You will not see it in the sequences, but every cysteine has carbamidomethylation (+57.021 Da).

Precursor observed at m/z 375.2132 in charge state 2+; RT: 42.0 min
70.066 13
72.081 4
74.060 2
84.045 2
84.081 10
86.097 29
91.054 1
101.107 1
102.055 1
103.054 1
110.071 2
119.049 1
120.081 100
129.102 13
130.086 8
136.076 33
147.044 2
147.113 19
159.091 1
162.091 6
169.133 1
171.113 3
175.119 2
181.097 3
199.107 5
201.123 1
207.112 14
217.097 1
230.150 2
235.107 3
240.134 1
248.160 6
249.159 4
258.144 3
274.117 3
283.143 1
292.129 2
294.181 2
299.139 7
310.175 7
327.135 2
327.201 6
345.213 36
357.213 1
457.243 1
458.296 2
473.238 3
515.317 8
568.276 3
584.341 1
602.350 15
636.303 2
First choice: FSGLPTK, probability 0.99
PTMs: none | Molecular formula: C35H56N8O10 | Theoretical neutral mass: 748.4119 Da | Mass error: -0.1 ppm | Share of listed intensity explained: 78% | Bonds covered: 6 of 6 | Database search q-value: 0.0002 | Taxon: Mytilus edulis | Residues whose order the peaks leave open: none
Peaks accounted for: 147.113 (y1+), 248.160 (y2+), 345.213 (y3+), 458.296 (y4+), 515.317 (y5+), 602.350 (y6+), 235.107 (b2+), 292.129 (b3+), 129.102 (y1-H2O+), 130.086 (y1-NH3+), 230.150 (y2-H2O+), 327.201 (y3-H2O+), 249.159 (y5-H2O++), 584.341 (y6-H2O+), 217.097 (b2-H2O+), 274.117 (b3-H2O+), 207.112 (a2+), 171.113 (int(GL)), 181.097 (int(PT-H2O)), 199.107 (int(PT)), 240.134 (int(SGL-H2O)), 258.144 (int(SGL)), 70.066 (imm(P)), 74.060 (imm(T)), 84.081 (imm(K-NH3)), 86.097 (imm(L/I)), 101.107 (imm(K)), 120.081 (imm(F))

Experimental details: The analysed material came from Mytilus edulis. Sample details: material: digestive gland mitochondria; extract: phosphoprotein enrichment; treatment: normoxic control. The digesting enzyme was trypsin. Measurements were performed with Q Exactive as the instrument.